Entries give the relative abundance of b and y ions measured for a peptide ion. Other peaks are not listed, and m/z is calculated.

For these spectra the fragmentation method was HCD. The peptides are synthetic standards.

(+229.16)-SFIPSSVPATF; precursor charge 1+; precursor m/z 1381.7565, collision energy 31
  Mz 267.13 height 40 id y2
  Mz 317.20 height 80 id b1
  Mz 435.22 height 150 id y4
  Mz 464.27 height 509 id b2
  Mz 534.29 height 10 id y5
  Mz 577.35 height 999 id b3
  Mz 674.41 height 30 id b4
  Mz 761.44 height 130 id b5
  Mz 805.41 height 70 id y8
  Mz 848.47 height 569 id b6
  Mz 947.54 height 400 id b7
  Mz 1044.59 height 10 id b8
  Mz 1115.63 height 40 id b9
  Mz 1216.68 height 20 id b10

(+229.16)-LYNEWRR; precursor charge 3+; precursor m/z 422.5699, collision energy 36
  Mz 166.11 height 30 id y2^2
  Mz 175.12 height 999 id y1
  Mz 259.15 height 769 id y3^2
  Mz 323.67 height 50 id y4^2
  Mz 331.22 height 30 id y2
  Mz 343.25 height 759 id b1
  Mz 380.70 height 40 id y5^2
  Mz 462.23 height 170 id y6^2
  Mz 506.32 height 420 id b2
  Mz 517.30 height 60 id y3
  Mz 546.30 height 150 id b6^2
  Mz 620.36 height 490 id b3
  Mz 749.40 height 230 id b4
  Mz 760.38 height 30 id y5
  Mz 923.45 height 30 id y6
  Mz 935.48 height 40 id b5

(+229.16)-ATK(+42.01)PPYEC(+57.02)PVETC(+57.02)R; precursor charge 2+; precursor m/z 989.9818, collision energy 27
  Mz 175.12 height 60 id y1
  Mz 301.21 height 210 id b1
  Mz 335.15 height 20 id y2
  Mz 402.26 height 170 id b2
  Mz 436.20 height 110 id y3
  Mz 565.24 height 20 id y4
  Mz 572.36 height 999 id b3
  Mz 669.41 height 40 id b4
  Mz 704.31 height 80 id y11^2
  Mz 761.36 height 50 id y6
  Mz 921.39 height 70 id y7
  Mz 929.53 height 20 id b6
  Mz 1050.43 height 10 id y8
  Mz 1058.57 height 50 id b7
  Mz 1218.60 height 20 id b8
  Mz 1310.55 height 20 id y10
  Mz 1407.60 height 140 id y11

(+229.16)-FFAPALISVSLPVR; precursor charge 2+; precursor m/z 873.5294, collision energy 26
  Mz 175.12 height 160 id y1
  Mz 371.24 height 130 id y3
  Mz 377.24 height 450 id b1
  Mz 484.32 height 40 id y4
  Mz 524.31 height 380 id b2
  Mz 571.36 height 70 id y5
  Mz 576.36 height 10 id y11^2
  Mz 595.34 height 999 id b3
  Mz 670.42 height 30 id y6
  Mz 692.40 height 20 id b4
  Mz 757.46 height 140 id y7
  Mz 763.43 height 80 id b5
  Mz 870.54 height 100 id y8
  Mz 876.52 height 110 id b6
  Mz 983.62 height 50 id y9
  Mz 989.60 height 130 id b7
  Mz 1054.66 height 30 id y10
  Mz 1076.63 height 40 id b8
  Mz 1151.71 height 859 id y11
  Mz 1175.70 height 40 id b9
  Mz 1222.75 height 260 id y12
  Mz 1262.73 height 60 id b10
  Mz 1369.82 height 310 id y13
  Mz 1375.82 height 70 id b11
  Mz 1571.94 height 60 id b13